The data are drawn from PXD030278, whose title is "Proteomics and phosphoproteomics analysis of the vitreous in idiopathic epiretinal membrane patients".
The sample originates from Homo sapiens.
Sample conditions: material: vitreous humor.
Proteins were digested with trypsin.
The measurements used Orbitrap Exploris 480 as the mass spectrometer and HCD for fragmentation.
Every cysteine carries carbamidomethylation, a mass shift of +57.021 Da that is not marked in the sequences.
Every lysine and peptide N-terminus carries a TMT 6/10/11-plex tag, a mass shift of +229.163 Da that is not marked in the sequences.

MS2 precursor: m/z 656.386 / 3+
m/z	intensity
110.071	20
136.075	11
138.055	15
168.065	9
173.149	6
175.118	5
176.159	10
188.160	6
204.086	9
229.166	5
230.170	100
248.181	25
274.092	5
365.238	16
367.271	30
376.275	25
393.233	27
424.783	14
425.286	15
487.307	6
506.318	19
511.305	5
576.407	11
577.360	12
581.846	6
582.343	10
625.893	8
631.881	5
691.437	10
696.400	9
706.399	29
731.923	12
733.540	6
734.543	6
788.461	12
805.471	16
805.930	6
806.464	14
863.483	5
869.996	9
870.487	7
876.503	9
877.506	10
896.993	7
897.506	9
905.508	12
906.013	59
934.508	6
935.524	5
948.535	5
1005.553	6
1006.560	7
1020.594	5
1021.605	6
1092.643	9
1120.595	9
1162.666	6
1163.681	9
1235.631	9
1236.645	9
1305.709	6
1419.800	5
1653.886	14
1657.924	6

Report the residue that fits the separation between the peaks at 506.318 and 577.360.
The residue mass of alanine (A) is 71.037, which matches the gap of 71.042.

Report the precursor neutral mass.
Subtract 1.00728 from the m/z and multiply the result by 3: 1966.136 Da.

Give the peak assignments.
Imm-Y 136.075; tag ion 230.170; a1 365.238; y2++ 367.271; y1 376.275; b1 393.233; y3++ 424.783; y3++ iso1 425.286; b2 506.318; b3 577.360; y7++ 581.846; b4 706.399; y2 733.540; b5 805.471; b6 876.503; b6 iso1 877.506; y5 1020.594; y5 iso1 1021.605; y7 1162.666

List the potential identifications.
YLAEVAAGDDKK
Estimated confidence: 0.99

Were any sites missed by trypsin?
The missed-cleavage count is 1, with no cut after K11.

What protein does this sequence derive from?
14-3-3 protein zeta/delta (YWHAZ, P63104), residues 128 to 139.